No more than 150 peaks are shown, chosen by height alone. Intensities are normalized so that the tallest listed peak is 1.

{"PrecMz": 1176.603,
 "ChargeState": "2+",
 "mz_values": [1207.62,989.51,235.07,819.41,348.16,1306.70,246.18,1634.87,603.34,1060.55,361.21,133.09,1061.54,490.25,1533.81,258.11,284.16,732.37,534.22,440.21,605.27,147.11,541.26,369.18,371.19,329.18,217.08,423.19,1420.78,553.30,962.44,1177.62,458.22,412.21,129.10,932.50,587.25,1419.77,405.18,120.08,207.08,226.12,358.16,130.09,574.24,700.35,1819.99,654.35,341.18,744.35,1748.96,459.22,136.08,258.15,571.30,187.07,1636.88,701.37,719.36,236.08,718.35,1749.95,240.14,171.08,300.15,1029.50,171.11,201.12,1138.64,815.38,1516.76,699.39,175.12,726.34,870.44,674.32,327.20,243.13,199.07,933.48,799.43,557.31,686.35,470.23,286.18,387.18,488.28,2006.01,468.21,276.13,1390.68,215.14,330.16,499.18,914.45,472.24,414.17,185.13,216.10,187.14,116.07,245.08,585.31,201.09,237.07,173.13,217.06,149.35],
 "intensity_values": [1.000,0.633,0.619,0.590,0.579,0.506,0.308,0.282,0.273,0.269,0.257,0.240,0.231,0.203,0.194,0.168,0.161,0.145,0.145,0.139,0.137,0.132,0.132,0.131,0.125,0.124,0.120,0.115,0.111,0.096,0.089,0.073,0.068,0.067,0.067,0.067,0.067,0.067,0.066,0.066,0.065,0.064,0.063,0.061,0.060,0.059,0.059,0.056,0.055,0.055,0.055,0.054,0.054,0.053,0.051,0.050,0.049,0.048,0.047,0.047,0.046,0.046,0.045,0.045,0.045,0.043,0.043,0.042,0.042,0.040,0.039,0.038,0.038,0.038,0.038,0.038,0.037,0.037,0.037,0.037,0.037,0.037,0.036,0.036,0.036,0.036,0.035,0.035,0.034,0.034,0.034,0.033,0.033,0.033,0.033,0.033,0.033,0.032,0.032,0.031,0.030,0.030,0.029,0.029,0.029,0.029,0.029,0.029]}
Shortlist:
1. M[+15.9949]SLGEALTNLVFAGISELEDVK	almost certain
Modified residues: oxidation on M1 | Explained intensity: 77% | Cleavages seen: 19 of 21 | Observed mass: 2351.191 Da | Order taken from the database: M1-S2, T8-N9
Peak identities: 120.08 imm F | 129.10 y_1-H2O | 130.09 y_1-NH3 | 147.11 y_1 | 171.08 b_2-CH4SO | 171.11 int. LG | 173.13 int. SL-CO | 185.13 int. AL | 187.07 int. GE | 187.14 int. LT-CO | 199.07 int. SE-H2O | 201.09 int. EA | 201.12 int. SL | 207.08 a_2 | 215.14 int. LT | 216.10 int. TN | 217.06 b_2-H2O | 217.08 int. SE | 235.07 b_2 | 236.08 b_2 iso1 | 240.14 int. SLG-H2O | 243.13 int. EL | 245.08 int. ED | 246.18 y_2 | 258.11 int. GEA | 258.15 int. SLG | 276.13 int. FAG | 284.16 b_3-CH4SO | 286.18 int. ALT | 300.15 int. LGE | 327.20 int. NLV | 329.18 int. LTN | 341.18 b_4-CH4SO | 348.16 b_3 | 358.16 int. LED | 361.21 y_3 | 371.19 int. LGEA | 405.18 b_4 | 470.23 b_5-CH4SO | 472.24 y_4-H2O | 490.25 y_4 | 534.22 b_5 | 541.26 b_6-CH4SO | 585.31 y_5-H2O | 587.25 b_6-H2O | 603.34 y_5 | 605.27 b_6 | 654.35 b_7-CH4SO | 700.35 b_7-H2O | 718.35 b_7 | 732.37 y_6 | 819.41 y_7 | 932.50 y_8 | 989.51 y_9 | 1029.50 b_10-NH3 | 1060.55 y_10 | 1207.62 y_11 | 1306.70 y_12 | 1419.77 y_13 | 1420.78 y_13 iso1 | 1516.76 b_15-NH3 | 1533.81 b_15 | 1634.87 y_15

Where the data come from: The study's record names Spodoptera frugiperda and Trichoplusia ni. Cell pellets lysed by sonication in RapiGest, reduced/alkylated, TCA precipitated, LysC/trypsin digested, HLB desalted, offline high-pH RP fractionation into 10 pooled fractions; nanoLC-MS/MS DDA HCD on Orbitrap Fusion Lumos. The sample: strain: Sf21; material: cells; extract: tryptic peptides, high pH reversed-phase prefractionated; method: MaxQuant Andromeda peak list, HCD FTMS. The digestion used trypsin. The software merged each recognised isotope cluster into one peak at charge 1.